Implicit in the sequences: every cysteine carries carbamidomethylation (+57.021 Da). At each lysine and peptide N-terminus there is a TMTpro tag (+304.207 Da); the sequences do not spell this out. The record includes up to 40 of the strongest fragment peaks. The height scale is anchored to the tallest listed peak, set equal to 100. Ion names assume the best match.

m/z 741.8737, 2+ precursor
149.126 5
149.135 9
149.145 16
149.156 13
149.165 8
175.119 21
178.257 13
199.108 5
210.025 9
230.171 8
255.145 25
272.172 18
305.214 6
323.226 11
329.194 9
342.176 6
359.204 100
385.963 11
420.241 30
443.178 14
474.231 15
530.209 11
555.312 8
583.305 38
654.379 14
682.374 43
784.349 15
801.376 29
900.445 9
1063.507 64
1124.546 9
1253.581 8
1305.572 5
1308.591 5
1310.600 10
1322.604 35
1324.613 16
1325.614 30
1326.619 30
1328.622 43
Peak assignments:
175.119 → y1 +R
272.172 → y2 +P
359.204 → y3 +S
474.231 → y4 +D
801.376 → y7 +PTE
900.445 → y8 +V
1063.507 → y9 +Y
420.241 → b1 +D
583.305 → b2 +Y
682.374 → b3 +V
1124.546 → b7
255.145 → y2-NH3
342.176 → y3-NH3
784.349 → y7-NH3
555.312 → a2
654.379 → a3
199.108 → PT internal
443.178 → PTED internal
530.209 → PTEDS internal
305.214 → cleaved tag
Sequence: DYVPTEDSPR
Match confidence: 0.99
Molecular formula: C58[13C]7H100N14[15N]2O23 | Calculated monoisotopic mass: 1481.7323 Da | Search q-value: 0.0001 | Precursor neutral mass: 1481.733 Da | Residues whose order the peaks leave open: P4-E6

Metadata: Taxonomy: Mus musculus. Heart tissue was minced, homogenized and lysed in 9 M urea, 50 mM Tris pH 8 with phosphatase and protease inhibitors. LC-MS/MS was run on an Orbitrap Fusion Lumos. Sample details: material: heart. Protein digestion was performed with trypsin. Acquisition details: instrument Orbitrap Fusion Lumos, fragmentation HCD.